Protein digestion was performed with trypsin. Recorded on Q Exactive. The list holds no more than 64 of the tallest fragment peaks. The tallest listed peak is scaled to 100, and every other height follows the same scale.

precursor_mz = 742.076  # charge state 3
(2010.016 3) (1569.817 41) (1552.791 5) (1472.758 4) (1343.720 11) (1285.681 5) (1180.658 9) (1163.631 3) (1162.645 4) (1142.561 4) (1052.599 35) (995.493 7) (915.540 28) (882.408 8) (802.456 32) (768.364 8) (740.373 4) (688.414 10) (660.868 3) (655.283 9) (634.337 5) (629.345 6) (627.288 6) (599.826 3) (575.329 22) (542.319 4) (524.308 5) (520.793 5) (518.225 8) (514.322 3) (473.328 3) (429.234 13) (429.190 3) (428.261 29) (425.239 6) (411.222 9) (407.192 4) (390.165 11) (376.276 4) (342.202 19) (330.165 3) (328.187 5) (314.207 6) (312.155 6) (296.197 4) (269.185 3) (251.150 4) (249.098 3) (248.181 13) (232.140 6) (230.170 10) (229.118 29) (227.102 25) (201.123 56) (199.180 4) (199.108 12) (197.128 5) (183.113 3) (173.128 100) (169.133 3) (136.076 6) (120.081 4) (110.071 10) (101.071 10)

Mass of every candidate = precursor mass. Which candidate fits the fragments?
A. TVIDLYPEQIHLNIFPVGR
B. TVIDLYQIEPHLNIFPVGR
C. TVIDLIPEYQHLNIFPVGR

Answer: C
b and y ions with a match: 11 for A, 11 for B and 15 for C.

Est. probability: 0.99
Peaks accounted for:
232.140,y2
428.261,y4
575.329,y5
688.414,y6
802.456,y7
915.540,y8
1052.599,y9
1180.658,y10
1343.720,y11
1472.758,y12
1569.817,y13
201.123,b2
314.207,b3
429.234,b4
542.319,b5
1163.631,y10-NH3
1552.791,y13-NH3
183.113,b2-H2O
296.197,b3-H2O
411.222,b4-H2O
524.308,b5-H2O
173.128,a2
514.322,a5
169.133,int. PV-CO
197.128,int. PV
199.108,int. PE-CO
227.102,int. PE
229.118,int. ID
251.150,int. HL
328.187,int. VID
342.202,int. IDL
390.165,int. PEY
429.190,int. YQH
518.225,int. PEYQ
655.283,int. PEYQH
768.364,int. PEYQHL
101.071,imm(Q)
110.071,imm(H)
120.081,imm(F)
136.076,imm(Y)